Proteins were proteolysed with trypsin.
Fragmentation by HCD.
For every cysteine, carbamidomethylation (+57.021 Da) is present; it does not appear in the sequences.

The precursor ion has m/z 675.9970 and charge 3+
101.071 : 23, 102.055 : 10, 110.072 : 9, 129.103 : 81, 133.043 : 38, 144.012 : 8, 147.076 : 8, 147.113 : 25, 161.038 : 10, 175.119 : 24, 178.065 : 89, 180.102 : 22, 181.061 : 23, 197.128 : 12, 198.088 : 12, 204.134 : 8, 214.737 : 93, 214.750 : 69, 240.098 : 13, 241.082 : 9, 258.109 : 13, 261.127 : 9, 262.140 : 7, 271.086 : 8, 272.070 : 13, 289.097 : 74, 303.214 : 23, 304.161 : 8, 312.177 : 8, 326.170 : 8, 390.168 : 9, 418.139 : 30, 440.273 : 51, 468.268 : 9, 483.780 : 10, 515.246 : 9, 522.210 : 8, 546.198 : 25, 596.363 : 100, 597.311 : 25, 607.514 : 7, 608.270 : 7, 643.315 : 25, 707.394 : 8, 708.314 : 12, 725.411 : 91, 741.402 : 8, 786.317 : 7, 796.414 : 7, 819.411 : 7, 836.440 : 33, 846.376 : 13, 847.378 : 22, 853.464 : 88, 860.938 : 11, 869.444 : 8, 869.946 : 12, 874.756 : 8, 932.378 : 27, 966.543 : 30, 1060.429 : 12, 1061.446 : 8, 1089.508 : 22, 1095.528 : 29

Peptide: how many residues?
A total of 16 residues.

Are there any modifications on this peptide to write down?
No reportable modification.

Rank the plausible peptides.
CQEQKEEQLQEGVHRK
Chance of being right: 0.99

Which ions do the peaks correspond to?
101.071 imm. Q, 102.055 imm. E, 110.072 imm. H, 129.103 y1-H2O, 133.043 a1, 147.113 y1, 240.098 internal-QE-H2O, 258.109 internal-QE, 271.086 b2-H2O, 272.070 b2-NH3, 289.097 b2, 303.214 y2, 418.139 b3, 440.273 y3, 483.780 y8²⁺, 515.246 internal-EQKE, 522.210 b8-NH3²⁺, 546.198 b4, 596.363 y5, 707.394 y6-H2O, 725.411 y6, 786.317 b6-NH3, 796.414 y13-NH3²⁺, 836.440 y7-NH3, 853.464 y7, 860.938 y14-NH3²⁺, 869.444 y14²⁺, 869.946 y14²⁺ M+1, 932.378 b7, 966.543 y8, 1060.429 b8

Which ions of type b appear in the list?
b2, b3, b4, b7 and b8.

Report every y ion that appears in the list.
y1, y2, y3, y5, y6, y7, y8 and y14.

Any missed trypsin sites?
Cleavage did not occur after K5 and R15; the total is 2.

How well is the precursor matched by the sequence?
m/z calculated: 675.9972. Resulting error: -0.3 ppm.